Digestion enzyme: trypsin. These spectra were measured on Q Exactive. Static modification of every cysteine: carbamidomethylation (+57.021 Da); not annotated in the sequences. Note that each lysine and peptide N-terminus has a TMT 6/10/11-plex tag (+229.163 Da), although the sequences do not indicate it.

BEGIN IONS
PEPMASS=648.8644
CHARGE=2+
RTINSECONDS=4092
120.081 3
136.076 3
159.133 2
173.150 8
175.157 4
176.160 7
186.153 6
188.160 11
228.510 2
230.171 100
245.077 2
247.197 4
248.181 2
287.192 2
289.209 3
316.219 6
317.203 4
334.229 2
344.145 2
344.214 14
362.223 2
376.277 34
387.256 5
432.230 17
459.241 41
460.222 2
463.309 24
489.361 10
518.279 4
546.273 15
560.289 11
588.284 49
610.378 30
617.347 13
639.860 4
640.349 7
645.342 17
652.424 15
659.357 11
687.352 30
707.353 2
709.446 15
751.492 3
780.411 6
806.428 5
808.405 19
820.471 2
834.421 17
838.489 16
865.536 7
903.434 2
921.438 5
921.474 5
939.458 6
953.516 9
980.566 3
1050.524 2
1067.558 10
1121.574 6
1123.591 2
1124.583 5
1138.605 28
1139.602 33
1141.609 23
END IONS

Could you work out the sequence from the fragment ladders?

Since the precursor at m/z 648.8644 has charge 2+, its neutral mass is 1295.714 Da.

Reading from the C-terminal end, the y series starts at water plus a proton (19.018):
y1 376.277: +357.259 = K(+229.16)
y2 463.309: +87.032 = S
y3 610.378: +147.069 = F
y4 709.446: +99.068 = V
y5 838.489: +129.043 = E
y6 953.516: +115.027 = D
Gap from the last y ion to MH+: 343.21 = N with the terminal +229.16

b series | from N-terminus | start H+ (1.007):
b1 344.214: +343.207 = N with the terminal +229.16
b2 459.241: +115.027 = D
b3 588.284: +129.043 = E
b4 687.352: +99.068 = V
b5 834.421: +147.069 = F
MH+ less water exceeds the last b ion by 444.29, corresponding to a mass that would fit K(+229.16) + S

We match the spectrum to NDEVFSK, calculated mass 1295.713 Da.

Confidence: 99%
What each peak is: 120.081 [imm F], 230.171 [intact tag], 245.077 [int. DE], 316.219 [a1+], 344.145 [int. DEV], 344.214 [b1+], 376.277 [y1+], 459.241 [b2+], 463.309 [y2+], 560.289 [a3+], 588.284 [b3+], 610.378 [y3+], 639.860 [parent-H2O++], 640.349 [parent-NH3++], 659.357 [a4+], 687.352 [b4+], 709.446 [y4+], 806.428 [a5+], 820.471 [y5-H2O+], 834.421 [b5+], 838.489 [y5+], 953.516 [y6+]